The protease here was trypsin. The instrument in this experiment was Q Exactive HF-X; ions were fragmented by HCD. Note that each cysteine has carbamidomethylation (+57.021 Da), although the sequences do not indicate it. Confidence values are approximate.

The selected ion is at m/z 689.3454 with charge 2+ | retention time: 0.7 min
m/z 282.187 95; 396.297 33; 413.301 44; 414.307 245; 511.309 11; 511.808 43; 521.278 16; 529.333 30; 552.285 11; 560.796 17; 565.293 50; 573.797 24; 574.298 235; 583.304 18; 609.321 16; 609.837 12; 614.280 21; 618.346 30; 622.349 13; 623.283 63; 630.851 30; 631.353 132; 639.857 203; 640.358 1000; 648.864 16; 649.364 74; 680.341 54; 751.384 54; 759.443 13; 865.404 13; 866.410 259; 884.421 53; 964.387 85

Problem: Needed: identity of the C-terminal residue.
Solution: That is lysine (K).

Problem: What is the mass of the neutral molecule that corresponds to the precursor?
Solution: Take the m/z, subtract 1.00728, multiply what remains by 2, and you get 1376.676 Da.

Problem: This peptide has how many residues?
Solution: 11 residues.

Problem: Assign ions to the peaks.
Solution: 414.307 [y3 +TR[Label:13C(6)]K[Label:2H(4)]], 529.333 [y4 +D], 560.796 [y8++], 521.278 [b5], 964.387 [b8 +FT[Phospho]D], 614.280 [b10++ +TR[Label:13C(6)]], 396.297 [y3-H2O], 759.443 [y6-H3PO4], 511.808 [y8-H3PO4++], 552.285 [y8-NH3++], 751.384 [b7-H3PO4], 866.410 [b8-H3PO4], 565.293 [b10-H3PO4++], 640.358 [parent-H3PO4++], 680.341 [parent-H2O++]

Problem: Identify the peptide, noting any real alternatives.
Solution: AGETR[Label:13C(6)]FT[Phospho]DTR[Label:13C(6)]K[Label:2H(4)] - very likely, 95%

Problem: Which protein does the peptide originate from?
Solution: Elongation factor 2 (EEF2, P13639), residues 51 to 61.

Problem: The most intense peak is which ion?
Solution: What appears at m/z 640.358 is parent-H3PO4++, namely the whole peptide after loss of phosphoric acid.

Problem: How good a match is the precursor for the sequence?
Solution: Theoretical m/z = 689.3468, thus error = -2.0 ppm.